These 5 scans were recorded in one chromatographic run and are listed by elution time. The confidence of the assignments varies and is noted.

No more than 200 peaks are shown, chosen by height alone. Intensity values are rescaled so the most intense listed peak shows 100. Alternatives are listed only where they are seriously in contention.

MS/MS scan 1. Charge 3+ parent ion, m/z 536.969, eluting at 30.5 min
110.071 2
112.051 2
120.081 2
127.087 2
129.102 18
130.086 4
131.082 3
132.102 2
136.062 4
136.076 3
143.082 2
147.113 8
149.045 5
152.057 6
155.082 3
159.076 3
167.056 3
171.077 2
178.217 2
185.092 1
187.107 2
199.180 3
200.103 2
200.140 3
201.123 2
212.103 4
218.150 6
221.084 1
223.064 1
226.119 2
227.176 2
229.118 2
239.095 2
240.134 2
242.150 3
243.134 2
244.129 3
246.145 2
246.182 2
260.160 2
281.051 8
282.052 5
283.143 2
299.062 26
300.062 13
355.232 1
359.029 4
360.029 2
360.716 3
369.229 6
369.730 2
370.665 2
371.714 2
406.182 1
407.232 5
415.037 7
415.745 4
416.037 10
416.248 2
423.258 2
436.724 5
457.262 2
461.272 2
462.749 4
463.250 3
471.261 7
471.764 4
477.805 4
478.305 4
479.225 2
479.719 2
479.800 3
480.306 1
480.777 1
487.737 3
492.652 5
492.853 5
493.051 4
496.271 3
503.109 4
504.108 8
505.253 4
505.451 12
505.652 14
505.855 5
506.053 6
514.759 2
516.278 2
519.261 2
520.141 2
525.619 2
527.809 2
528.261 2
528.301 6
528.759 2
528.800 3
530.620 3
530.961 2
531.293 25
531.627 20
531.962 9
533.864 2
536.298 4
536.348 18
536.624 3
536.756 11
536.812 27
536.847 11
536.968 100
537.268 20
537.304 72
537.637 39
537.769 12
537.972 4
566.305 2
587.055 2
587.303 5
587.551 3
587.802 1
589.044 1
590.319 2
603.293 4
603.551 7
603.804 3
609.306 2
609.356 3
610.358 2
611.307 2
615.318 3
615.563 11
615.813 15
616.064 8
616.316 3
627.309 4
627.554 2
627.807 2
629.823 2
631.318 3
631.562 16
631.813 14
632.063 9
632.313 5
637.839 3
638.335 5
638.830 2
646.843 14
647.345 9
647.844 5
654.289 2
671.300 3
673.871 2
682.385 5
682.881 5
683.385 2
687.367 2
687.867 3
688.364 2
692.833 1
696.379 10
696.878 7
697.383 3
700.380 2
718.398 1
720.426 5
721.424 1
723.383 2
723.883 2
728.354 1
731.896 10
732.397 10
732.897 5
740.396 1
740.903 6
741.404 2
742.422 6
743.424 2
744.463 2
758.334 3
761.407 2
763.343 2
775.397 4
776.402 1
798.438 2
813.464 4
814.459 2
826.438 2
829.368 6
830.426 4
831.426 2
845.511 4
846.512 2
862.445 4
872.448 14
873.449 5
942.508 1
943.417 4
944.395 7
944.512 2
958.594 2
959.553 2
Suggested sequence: KAYGRMGLALSSLNK
How sure: favoured, 65%
Measured neutral mass: 1607.885 Da
Peak assignments:
147.113  y1
131.082  y2 2+
461.272  y4
845.511  y8
423.258  y8 2+
740.903  y14 2+
200.140  b2
731.896  b14 2+
129.102  y1-H2O
130.086  y1-NH3
244.129  y2-NH3
696.379  y13-H2O 2+
566.305  b11-NH3 2+
723.383  b14-NH3 2+
536.968  prec 3+
136.076  imm Y
537.304  prec 3+ 13C
537.637  prec 3+ 13C2
537.972  prec 3+ 13C3
696.878  y13-H2O 2+ 13C
697.383  y13-H2O 2+ 13C2
723.883  b14-NH3 2+ 13C
732.397  b14 2+ 13C
732.897  b14 2+ 13C2
741.404  y14 2+ 13C
846.512  y8 13C

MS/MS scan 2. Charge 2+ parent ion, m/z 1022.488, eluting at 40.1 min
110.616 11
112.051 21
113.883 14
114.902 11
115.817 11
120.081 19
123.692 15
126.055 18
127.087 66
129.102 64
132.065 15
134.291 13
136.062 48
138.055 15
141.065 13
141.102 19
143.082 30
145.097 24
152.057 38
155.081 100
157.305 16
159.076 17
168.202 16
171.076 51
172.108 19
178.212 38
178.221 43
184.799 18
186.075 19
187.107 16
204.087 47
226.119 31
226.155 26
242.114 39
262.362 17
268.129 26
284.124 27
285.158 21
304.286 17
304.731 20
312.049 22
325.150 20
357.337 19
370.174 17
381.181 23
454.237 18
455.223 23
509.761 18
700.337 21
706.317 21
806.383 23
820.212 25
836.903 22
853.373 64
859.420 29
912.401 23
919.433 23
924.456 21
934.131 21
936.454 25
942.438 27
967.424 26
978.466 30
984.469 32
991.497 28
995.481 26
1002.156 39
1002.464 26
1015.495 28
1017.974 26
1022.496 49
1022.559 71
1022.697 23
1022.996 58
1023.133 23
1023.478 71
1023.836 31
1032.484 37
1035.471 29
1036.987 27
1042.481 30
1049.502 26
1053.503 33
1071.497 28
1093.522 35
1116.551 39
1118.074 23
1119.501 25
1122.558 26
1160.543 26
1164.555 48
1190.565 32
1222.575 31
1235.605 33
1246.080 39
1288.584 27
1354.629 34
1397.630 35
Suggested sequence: unknown
Measured neutral mass: 2042.961 Da

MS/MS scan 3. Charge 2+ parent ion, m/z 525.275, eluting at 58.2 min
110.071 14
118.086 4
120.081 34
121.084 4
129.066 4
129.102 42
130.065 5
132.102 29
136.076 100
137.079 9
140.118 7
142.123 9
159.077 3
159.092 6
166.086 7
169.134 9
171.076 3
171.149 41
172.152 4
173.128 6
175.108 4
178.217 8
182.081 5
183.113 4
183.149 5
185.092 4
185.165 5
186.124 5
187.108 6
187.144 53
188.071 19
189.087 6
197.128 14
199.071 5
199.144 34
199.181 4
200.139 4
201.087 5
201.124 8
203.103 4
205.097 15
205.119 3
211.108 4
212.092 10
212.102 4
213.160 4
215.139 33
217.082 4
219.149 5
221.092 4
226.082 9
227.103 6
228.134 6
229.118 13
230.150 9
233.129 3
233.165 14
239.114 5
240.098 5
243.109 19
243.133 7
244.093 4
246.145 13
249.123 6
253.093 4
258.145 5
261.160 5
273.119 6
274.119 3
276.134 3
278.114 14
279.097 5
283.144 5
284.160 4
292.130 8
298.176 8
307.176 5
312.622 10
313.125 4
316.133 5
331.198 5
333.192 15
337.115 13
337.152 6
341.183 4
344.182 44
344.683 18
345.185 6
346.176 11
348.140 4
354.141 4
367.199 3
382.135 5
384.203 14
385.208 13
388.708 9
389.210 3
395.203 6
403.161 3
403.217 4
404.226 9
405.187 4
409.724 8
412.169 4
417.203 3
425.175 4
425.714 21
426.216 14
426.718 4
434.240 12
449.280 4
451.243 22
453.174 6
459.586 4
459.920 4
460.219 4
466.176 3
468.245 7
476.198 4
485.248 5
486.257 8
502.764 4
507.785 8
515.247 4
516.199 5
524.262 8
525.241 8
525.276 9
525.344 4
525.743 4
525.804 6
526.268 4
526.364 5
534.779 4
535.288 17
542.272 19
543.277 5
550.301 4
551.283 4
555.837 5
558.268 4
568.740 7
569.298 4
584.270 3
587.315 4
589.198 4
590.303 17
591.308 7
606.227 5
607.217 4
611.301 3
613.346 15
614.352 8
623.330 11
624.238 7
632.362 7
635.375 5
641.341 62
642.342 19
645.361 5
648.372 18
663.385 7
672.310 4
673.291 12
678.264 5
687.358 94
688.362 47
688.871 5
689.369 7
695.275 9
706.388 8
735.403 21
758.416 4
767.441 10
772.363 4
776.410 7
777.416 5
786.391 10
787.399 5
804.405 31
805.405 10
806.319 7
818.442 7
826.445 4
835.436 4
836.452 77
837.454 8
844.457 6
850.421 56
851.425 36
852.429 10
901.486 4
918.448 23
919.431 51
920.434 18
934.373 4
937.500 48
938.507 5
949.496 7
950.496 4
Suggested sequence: FVHTGVYNL
How sure: probable, 95%
Modified residues: none
Measured neutral mass: 1048.535 Da
Order not fixed by the main ion series: F1-H3
Peak assignments:
132.102  y1
246.145  y2
384.203  b3
485.248  b4
542.272  b5
641.341  b6
804.405  b7
918.448  b8
228.134  y2-H2O
229.118  y2-NH3
623.330  b6-H2O
786.391  b7-H2O
219.149  a2
613.346  a6
776.410  a7
525.276  prec 2+
258.145  int. TGV
395.203  int. VHTG
110.071  imm H
120.081  imm F
136.076  imm Y
121.084  imm F 13C
137.079  imm Y 13C
543.277  b5 13C
614.352  a6 13C
642.342  b6 13C
777.416  a7 13C
787.399  b7-H2O 13C
805.405  b7 13C

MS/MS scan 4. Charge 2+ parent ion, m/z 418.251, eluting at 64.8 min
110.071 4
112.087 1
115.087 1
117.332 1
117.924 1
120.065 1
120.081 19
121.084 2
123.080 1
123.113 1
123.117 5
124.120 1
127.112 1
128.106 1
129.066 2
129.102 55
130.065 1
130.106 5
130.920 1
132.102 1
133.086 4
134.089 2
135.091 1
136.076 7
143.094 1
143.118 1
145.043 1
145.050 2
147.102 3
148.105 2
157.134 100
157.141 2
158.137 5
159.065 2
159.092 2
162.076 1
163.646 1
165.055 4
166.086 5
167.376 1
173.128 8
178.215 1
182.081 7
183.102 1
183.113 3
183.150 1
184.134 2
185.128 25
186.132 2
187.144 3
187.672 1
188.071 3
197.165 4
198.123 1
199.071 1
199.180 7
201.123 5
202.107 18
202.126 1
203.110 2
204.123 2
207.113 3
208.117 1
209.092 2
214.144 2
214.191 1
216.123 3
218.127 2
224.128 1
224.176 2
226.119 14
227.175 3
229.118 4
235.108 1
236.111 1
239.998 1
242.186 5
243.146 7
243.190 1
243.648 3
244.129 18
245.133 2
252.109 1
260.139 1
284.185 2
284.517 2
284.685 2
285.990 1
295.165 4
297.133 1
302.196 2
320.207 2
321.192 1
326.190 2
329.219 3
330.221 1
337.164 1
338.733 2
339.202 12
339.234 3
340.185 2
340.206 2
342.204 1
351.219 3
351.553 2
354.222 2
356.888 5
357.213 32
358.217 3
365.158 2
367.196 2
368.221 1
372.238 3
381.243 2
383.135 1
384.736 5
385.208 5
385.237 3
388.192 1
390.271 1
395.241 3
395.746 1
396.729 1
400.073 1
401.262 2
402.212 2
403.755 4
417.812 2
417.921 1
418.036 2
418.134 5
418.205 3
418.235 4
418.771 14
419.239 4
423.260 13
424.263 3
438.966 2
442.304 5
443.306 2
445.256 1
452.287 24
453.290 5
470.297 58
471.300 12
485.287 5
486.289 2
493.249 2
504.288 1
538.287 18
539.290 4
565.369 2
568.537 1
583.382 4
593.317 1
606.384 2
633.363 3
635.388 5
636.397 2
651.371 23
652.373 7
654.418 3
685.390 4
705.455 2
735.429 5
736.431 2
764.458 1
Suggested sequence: none found
Measured neutral mass: 834.487 Da

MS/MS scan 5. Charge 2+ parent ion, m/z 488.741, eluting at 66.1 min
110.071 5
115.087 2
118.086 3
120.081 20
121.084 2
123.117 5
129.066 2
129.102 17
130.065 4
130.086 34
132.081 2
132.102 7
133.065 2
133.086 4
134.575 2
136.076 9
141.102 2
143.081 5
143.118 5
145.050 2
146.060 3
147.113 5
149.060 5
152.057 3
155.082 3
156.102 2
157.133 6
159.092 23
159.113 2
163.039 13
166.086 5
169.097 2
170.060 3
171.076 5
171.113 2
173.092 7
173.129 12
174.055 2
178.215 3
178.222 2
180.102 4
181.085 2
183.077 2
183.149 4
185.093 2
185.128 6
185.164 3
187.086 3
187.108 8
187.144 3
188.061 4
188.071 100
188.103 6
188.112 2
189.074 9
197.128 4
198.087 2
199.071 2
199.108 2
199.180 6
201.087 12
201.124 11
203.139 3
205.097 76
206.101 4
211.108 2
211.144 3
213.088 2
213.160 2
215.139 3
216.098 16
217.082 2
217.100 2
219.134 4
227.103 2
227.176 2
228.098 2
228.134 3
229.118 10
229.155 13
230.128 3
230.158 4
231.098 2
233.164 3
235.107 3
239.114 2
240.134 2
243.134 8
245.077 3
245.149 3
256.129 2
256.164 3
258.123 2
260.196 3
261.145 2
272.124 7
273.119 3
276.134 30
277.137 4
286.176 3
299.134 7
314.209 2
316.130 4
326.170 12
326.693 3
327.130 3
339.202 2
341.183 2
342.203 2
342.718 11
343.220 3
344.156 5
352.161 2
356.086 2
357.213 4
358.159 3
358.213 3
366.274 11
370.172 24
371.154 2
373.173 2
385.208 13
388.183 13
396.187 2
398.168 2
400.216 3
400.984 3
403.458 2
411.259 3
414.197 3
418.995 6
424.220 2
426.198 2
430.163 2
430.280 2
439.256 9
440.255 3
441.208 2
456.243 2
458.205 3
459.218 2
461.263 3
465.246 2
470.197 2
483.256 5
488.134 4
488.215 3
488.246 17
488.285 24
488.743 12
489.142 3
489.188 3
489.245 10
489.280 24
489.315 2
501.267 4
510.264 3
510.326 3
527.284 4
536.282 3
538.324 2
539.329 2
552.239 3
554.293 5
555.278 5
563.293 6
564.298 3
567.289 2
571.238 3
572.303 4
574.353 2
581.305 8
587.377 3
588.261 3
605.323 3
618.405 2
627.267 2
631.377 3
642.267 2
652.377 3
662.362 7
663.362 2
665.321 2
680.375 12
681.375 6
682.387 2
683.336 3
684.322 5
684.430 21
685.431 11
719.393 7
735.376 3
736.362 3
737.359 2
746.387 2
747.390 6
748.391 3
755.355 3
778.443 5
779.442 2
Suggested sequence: NTTAIAEAW
How sure: probable, 95%
Modified residues: none
Measured neutral mass: 975.467 Da
Order not fixed by the main ion series: N1-T2, T3-A4
Peak assignments:
205.097  y1
276.134  y2
216.098  b2
388.183  b4
501.267  b5
572.303  b6
187.086  y1-H2O
258.123  y2-H2O
458.205  y4-H2O
198.087  b2-H2O
199.071  b2-NH3
299.134  b3-H2O
370.172  b4-H2O
371.154  b4-NH3
483.256  b5-H2O
554.293  b6-H2O
555.278  b6-NH3
683.336  b7-H2O
684.322  b7-NH3
755.355  b8-NH3
188.103  a2
488.743  prec 2+
256.164  int. AIA
272.124  int. AEA
286.176  int. TAI
357.213  int. TAIA
385.208  int. AIAE
159.092  imm W
206.101  y1 13C
217.100  b2 13C
277.137  y2 13C
489.245  prec 2+ 13C

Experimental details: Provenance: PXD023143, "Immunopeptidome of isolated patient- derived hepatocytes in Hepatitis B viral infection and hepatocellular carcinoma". Sample from Homo sapiens. Sample conditions: extract: HLA-I bound peptides (immunoprecipitation). A protease was not used on the sample before the peptides were measured. Fragmentation was carried out by HCD, with Orbitrap Fusion Lumos as the instrument.